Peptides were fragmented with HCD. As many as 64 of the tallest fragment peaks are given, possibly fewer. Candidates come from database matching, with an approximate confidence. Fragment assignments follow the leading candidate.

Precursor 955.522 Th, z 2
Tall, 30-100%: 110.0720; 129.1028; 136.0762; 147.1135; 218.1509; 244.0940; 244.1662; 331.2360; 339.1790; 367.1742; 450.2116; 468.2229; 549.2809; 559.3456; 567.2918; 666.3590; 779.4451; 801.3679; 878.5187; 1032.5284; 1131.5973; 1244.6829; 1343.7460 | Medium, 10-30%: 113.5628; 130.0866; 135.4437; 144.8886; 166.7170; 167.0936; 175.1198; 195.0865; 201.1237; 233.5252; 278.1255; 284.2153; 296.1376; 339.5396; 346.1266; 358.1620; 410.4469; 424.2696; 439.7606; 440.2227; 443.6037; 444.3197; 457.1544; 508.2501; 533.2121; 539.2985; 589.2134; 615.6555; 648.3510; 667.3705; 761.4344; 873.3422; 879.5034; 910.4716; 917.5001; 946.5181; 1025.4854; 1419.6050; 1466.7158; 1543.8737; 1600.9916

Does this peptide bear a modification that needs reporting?
The answer is no.

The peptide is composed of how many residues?
Residues: 18.

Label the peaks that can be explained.
147.1135 y1, 218.1509 y2, 331.2360 y3, 444.3197 y4, 559.3456 y5, 917.5001 y8, 1032.5284 y9, 1131.5973 y10, 1244.6829 y11, 1343.7460 y12, 1543.8737 y14, 367.1742 b4, 468.2229 b5, 567.2918 b6, 666.3590 b7, 779.4451 b8, 878.5187 b9, 439.7606 b9^2, 1466.7158 b14, 129.1028 y1-H2O, 130.0866 y1-NH3, 201.1237 y2-NH3, 508.2501 y9-NH3^2, 450.2116 b5-H2O, 549.2809 b6-H2O, 648.3510 b7-H2O, 761.4344 b8-H2O, 339.1790 a4, 539.2985 a6, 946.5181 precursor-H2O^2, 167.0936 internal GH-CO, 195.0865 internal GH, 244.0940 internal DQ, 278.1255 internal TGH-H2O, 296.1376 internal TGH, 346.1266 internal TED, 358.1620 internal EDI, 110.0720 H immonium

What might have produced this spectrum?
ATGHTVVLVDQTEDILAK
Match confidence: firm, 99%
Competing matches: -

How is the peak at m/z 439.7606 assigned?
m/z 439.7606 is due to b9^2, that is, the first 9 residues (ATGHTVVLV), charge 2+.